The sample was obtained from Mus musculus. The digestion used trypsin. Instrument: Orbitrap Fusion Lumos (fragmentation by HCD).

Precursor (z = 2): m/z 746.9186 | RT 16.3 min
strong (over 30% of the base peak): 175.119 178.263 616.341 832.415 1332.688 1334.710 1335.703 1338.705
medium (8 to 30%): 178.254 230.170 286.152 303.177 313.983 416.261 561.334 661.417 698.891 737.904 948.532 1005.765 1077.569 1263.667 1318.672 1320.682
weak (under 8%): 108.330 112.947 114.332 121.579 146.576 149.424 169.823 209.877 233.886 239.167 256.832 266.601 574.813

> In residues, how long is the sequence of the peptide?
Residues: 10.

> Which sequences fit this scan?
LK[TMTpro]DSEAELQR (secure, 99%)

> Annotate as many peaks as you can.
y1 175.119, y2-NH3 286.152, y2 303.177, y3 416.261, y5 616.341, b3 661.417, p-H2O++ 737.904, y7 832.415, b6 948.532, b7 1077.569

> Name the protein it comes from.
Septin-7 (Septin7, O55131), residues 371 to 380.

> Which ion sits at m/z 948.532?
The m/z 948.532 peak is b6, meaning the first 6 residues (LKDSEA), charge 1+.